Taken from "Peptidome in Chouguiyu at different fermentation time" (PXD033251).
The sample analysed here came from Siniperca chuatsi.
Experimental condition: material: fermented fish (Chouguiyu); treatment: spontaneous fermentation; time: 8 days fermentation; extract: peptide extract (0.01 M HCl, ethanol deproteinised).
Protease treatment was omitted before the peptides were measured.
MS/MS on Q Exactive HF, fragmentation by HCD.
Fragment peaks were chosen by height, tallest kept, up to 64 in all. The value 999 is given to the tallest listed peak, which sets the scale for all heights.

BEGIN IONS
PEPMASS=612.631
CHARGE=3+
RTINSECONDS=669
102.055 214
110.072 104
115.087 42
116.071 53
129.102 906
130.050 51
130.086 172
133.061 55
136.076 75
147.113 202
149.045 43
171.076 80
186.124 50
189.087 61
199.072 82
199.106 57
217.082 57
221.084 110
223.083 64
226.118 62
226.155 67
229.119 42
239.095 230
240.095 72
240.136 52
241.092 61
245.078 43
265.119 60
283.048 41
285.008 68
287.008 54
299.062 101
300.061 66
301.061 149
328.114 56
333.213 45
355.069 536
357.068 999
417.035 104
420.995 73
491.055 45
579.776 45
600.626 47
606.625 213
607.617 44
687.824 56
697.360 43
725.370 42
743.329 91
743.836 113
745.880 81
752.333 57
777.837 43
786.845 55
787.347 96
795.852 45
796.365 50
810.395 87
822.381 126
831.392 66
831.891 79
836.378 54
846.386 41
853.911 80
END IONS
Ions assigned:
147.113 → y1+
333.213 → y3+
745.880 → y13++
810.395 → y14++
853.911 → y15++
217.082 → b2+
752.333 → b13++
795.852 → b14++
129.102 → y1-H2O+
130.086 → y1-NH3+
687.824 → y12-NH3++
199.072 → b2-H2O+
328.114 → b3-H2O+
743.329 → b13-H2O++
786.845 → b14-H2O++
787.347 → b14-NH3++
836.378 → b15-H2O++
102.055 → a1+
189.087 → a2+
606.625 → prec-H2O+++
743.836 → b13-H2O++ iso1
ID: ESEVEAEQRRSSDSVK - 0.90
Chemical formula: C72H122N24O32
Theoretical neutral mass: 1834.8657 Da
Explained intensity: 39%
Bonds covered: 6 of 15
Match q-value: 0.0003
Protein match: Myosin heavy chain 7 isoform b (A0A1L5J2F8)
Measured neutral mass: 1834.871 Da